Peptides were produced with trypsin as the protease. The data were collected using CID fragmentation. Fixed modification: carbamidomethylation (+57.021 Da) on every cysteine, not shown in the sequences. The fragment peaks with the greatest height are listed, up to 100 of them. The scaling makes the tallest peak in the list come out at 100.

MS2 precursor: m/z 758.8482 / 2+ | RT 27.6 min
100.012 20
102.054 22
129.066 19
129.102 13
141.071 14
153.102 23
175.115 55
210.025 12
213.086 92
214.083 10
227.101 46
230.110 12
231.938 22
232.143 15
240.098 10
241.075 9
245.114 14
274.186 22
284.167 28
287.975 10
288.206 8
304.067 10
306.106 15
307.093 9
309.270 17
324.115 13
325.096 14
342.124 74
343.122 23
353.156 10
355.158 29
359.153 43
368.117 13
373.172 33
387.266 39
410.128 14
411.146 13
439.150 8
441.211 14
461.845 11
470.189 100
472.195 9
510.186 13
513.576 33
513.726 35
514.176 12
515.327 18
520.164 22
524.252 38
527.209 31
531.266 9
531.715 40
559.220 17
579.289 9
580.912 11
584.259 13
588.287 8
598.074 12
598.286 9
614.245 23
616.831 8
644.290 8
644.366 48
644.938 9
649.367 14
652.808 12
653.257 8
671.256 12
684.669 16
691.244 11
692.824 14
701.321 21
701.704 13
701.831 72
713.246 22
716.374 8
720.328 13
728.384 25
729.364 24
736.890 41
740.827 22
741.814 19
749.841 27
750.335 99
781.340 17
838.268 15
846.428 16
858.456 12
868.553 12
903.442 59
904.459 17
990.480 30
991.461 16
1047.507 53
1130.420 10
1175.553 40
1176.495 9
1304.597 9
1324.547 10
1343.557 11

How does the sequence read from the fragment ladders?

The precursor's neutral mass is 1515.682 Da, given m/z 758.8482 and charge 2+.

The y series is read from the C-terminus and starts from water plus a proton (19.018):
y1 175.115: +156.097 = R
y2 274.186: +99.071 = V
y3 387.266: +113.080 = L/I
y4 515.327: +128.061 = Q
y5 644.366: +129.039 = E
y7 846.428: +202.062 = a gap that could be A + M, or D + S
y8 903.442: +57.014 = G
y9 990.480: +87.038 = S
y10 1047.507: +57.027 = G
y11 1175.553: +128.046 = Q
y12 1304.597: +129.044 = E
MH+ minus the last y ion: 212.09 = a gap that could be D + P

b series | from N-terminus | start H+ (1.007):
b2 213.086: +212.079 = a gap that could be D + P
b3 342.124: +129.038 = E
b4 470.189: +128.065 = Q
b5 527.209: +57.020 = G
b6 614.245: +87.036 = S
b7 671.256: +57.011 = G
b ion 1130.420: +459.164 = a gap of unknown composition
Taking water and the last b ion from MH+ leaves 368.26 = a gap of unknown composition

These singly charged ions give only part of the sequence: {212.079}EQGSG{202.062}EQLVR. L = Leu or Ile.

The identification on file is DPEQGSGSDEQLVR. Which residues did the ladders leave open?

212.079 = DP (calculated 212.080)
202.062 = SD (calculated 202.059)
Its calculated mass is 1515.680 Da, and the precursor gives 1515.682.

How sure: firm
Annotated peaks:
* 102.054 = imm(E)
* 175.115 = y1
* 213.086 = b2
* 227.101 = int. PE
* 274.186 = y2
* 324.115 = b3-18
* 342.124 = b3
* 355.158 = int. PEQ
* 387.266 = y3
* 470.189 = b4
* 510.186 = b5-17
* 515.327 = y4
* 524.252 = y10^2+
* 527.209 = b5
* 579.289 = y11-18^2+
* 588.287 = y11^2+
* 614.245 = b6
* 644.290 = y12-17^2+
* 644.366 = y5
* 652.808 = y12^2+
* 653.257 = b7-18
* 671.256 = b7
* 692.824 = y13-17^2+
* 701.321 = y13^2+
* 749.841 = precursor-18^2+
* 750.335 = precursor-17^2+
* 846.428 = y7
* 903.442 = y8
* 990.480 = y9
* 1047.507 = y10
* 1130.420 = b11
* 1175.553 = y11
* 1304.597 = y12
* 1324.547 = b13-18